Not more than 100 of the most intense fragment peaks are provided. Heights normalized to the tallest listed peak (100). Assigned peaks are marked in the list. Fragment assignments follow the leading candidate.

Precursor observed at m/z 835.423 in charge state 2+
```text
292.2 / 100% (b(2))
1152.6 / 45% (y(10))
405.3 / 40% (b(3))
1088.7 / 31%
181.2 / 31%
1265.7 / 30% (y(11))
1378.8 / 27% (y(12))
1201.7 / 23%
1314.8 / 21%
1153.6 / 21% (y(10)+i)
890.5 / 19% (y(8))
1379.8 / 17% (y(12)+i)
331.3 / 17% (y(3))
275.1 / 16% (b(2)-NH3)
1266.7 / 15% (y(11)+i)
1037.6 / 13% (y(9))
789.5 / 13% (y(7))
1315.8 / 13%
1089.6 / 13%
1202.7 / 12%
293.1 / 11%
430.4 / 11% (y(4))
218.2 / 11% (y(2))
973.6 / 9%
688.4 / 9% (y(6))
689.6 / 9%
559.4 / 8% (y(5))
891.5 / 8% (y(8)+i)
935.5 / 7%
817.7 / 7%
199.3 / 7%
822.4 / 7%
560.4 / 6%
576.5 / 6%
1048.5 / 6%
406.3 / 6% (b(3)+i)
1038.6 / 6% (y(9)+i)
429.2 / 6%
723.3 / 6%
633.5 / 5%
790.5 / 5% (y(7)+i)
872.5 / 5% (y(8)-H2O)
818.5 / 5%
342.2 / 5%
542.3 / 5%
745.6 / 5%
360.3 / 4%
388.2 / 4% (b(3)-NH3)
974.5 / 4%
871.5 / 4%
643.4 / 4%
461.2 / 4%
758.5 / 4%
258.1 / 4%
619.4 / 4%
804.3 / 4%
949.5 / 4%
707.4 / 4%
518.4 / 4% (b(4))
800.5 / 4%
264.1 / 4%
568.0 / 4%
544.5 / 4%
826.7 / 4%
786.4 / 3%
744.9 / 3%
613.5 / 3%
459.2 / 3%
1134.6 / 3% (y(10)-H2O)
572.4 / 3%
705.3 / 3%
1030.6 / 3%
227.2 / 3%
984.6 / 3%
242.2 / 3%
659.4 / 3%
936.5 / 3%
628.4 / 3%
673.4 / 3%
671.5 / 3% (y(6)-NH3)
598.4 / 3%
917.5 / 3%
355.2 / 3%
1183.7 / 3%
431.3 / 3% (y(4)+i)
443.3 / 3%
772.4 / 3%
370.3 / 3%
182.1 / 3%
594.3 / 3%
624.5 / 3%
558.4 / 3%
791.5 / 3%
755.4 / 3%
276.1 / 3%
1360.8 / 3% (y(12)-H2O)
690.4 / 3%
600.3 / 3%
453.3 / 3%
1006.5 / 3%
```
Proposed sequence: YQLLDM[+15.9949]TTEEVLAK, 99%
Explained intensity: 53%
Bond coverage: 11 of 13
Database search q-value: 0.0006
Neutral mass: 1668.831 Da

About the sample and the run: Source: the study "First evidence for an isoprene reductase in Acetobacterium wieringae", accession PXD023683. The sample: organism: enrichment culture (Acetobacterium wieringae and Comamonas sp.); material: cells; medium: H2/bicarbonate minimal medium; treatment: isoprene; time: 10 days. The peptides come from proteins digested with trypsin. Data were collected with HCD fragmentation on Orbitrap Fusion Lumos. Fragment m/z values are accurate only to about 0.5.